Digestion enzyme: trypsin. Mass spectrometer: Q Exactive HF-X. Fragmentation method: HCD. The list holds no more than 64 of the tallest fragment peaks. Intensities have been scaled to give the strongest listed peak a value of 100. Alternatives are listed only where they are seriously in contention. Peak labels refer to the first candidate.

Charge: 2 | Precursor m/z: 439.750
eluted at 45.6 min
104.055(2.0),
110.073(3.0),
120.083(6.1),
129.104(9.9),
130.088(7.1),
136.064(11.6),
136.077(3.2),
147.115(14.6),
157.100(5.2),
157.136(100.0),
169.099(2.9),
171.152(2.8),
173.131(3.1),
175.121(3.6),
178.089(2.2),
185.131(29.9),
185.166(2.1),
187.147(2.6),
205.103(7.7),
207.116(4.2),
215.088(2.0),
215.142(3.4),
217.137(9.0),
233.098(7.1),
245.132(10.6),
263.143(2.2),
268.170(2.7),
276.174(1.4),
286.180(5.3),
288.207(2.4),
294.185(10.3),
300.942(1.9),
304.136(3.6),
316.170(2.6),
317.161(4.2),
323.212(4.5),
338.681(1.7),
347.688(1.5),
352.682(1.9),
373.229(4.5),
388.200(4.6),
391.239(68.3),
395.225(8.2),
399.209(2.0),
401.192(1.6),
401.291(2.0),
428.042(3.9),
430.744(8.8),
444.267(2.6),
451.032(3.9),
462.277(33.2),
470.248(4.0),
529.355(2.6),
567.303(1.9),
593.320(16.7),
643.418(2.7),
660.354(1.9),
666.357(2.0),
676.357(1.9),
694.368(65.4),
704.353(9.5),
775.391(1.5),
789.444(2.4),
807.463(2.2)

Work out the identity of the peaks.
147.115 = y_1, 294.185 = y_2, 391.239 = y_3, 462.277 = y_4, 593.320 = y_5, 694.368 = y_6, 347.688 = y_6^2, 185.131 = b_2, 286.180 = b_3, 129.104 = y_1-H2O, 130.088 = y_1-NH3, 276.174 = y_2-H2O, 373.229 = y_3-H2O, 444.267 = y_4-H2O, 676.357 = y_6-H2O, 338.681 = y_6-H2O^2, 789.444 = y_7-H2O, 395.225 = y_7-H2O^2, 268.170 = b_3-H2O, 399.209 = b_4-H2O, 470.248 = b_5-H2O, 567.303 = b_6-H2O, 157.136 = a_2, 430.744 = precursor-H2O^2, 169.099 = internal AP, 187.147 = internal LT-CO, 205.103 = internal TM-CO, 215.088 = internal TM-H2O, 215.142 = internal LT, 217.137 = internal PF-CO, 233.098 = internal TM, 245.132 = internal PF, 304.136 = internal TMA, 316.170 = internal APF, 401.192 = internal TMAP, 104.055 = immonium M, 120.083 = immonium F

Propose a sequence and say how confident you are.
* ALTMAPFK, firm, 99%

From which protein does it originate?
dextransucrase (KIJ07_01180, A0ABS7V231, Leuconostoc gelidum), residues 1394 to 1401.

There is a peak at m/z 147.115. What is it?
At m/z 147.115: y_1, corresponding to the last residue (K), charge 1+.

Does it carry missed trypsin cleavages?
Zero.